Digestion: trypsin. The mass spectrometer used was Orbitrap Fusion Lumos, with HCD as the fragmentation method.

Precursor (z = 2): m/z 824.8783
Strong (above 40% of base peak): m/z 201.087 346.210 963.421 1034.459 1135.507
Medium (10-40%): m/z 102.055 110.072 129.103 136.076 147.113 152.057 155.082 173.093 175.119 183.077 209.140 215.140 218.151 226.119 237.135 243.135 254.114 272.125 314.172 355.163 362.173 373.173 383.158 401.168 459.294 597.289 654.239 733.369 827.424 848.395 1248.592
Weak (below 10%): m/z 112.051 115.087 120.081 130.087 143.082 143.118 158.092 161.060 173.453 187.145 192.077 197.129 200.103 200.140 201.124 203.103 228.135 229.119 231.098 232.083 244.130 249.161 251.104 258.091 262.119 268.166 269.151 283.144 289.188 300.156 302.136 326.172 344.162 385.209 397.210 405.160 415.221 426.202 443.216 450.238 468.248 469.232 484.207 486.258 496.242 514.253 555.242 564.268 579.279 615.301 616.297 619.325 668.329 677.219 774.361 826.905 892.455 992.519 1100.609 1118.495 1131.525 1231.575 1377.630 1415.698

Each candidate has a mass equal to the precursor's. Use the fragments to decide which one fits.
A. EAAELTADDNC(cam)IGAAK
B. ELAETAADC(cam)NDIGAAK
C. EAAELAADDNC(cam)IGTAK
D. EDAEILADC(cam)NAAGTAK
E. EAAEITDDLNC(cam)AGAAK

A, namely EAAELTADDNC(cam)IGAAK. b and y ion matches: 18 for A, 12 for B, 9 for C, 2 for D and 13 for E.

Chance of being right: 0.99
Labelled peaks:
201.087	b2
1135.507	y11
1034.459	y10
963.421	y9
346.210	y4
129.103	y1-H2O
401.168	b4
272.125	b3
1248.592	y12
173.093	a2
383.158	b4-H2O
848.395	y8
218.151	y2
314.172	int. AEL
147.113	y1
254.114	b3-H2O
102.055	a1
183.077	b2-H2O
733.369	y7
459.294	y5
215.140	int. LT
597.289	b6-H2O
373.173	a4
243.135	int. EL
289.188	y3
619.325	y6
486.258	a5
514.253	b5
130.087	y1-NH3
143.082	int. AA
385.209	int. AAEL
200.140	y2-H2O
1377.630	y13
197.129	int. LT-H2O
201.124	y2-NH3
415.221	int. AELT
668.329	b7-H2O
496.242	b5-H2O
615.301	b6
200.103	int. GAA
115.087	int. AA-CO
187.145	int. LT-CO
244.130	a3
1231.575	y12-NH3